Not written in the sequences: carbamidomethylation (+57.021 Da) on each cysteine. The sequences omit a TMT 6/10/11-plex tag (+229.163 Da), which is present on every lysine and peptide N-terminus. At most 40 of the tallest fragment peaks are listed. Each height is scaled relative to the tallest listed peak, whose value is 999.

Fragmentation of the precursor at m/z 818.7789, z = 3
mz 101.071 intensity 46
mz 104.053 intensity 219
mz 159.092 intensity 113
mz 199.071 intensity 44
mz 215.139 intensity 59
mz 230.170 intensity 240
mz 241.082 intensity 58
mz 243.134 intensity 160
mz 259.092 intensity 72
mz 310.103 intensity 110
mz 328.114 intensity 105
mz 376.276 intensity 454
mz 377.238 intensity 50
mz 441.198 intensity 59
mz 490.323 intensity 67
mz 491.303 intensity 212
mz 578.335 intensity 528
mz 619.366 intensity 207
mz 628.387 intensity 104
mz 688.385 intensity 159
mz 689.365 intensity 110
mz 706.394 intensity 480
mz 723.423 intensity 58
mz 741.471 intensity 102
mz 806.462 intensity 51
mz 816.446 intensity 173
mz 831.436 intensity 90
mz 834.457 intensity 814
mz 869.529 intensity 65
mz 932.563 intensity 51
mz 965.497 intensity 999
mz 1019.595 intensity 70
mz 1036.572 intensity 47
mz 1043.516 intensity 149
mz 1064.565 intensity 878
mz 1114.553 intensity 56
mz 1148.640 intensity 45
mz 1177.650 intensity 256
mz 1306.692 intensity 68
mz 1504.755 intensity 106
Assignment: FLESQMVIEESILQSDK, very high, 99%
Elemental formula: C103[13C]8H182N22[15N]2O35S | Calculated mass: 2453.3129 Da | Precursor error: +0.8 ppm | Explained intensity: 86% | Bonds covered: 14 of 16 | Protein: Guanylate-binding protein 6 (GBP6, Q6ZN66) | Location: 463-479 | Observed mass: 2453.315 Da
Peak identities: 101.071 Imm-Q; 104.053 Imm-M; 215.139 int LE-CO; 230.170 intact tag; 241.082 int EE-H2O; 243.134 int LE; 259.092 int EE; 376.276 y1; 377.238 b1; 490.323 b2; 491.303 y2; 578.335 y3; 619.366 b3; 688.385 b4-H2O; 689.365 y4-NH3; 706.394 b4; 806.462 a5; 816.446 b5-H2O; 834.457 b5; 932.563 y6; 965.497 b6; 1019.595 y7; 1036.572 a7; 1064.565 b7; 1148.640 y8; 1177.650 b8; 1306.692 b9; 1504.755 b11-H2O

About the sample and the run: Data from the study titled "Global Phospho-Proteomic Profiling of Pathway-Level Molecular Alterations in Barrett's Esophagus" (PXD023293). Sampled organism(s): Homo sapiens. Experimental condition: material: esophageal biopsy; multiplexed: Barrett's esophagus, paired adjacent normal and non-Barrett's control biopsies. For digestion, trypsin was used. The measurements were made on Q Exactive HF-X. Peaks come from MaxQuant's processed lists, in which most multiply charged fragments are given as 1+.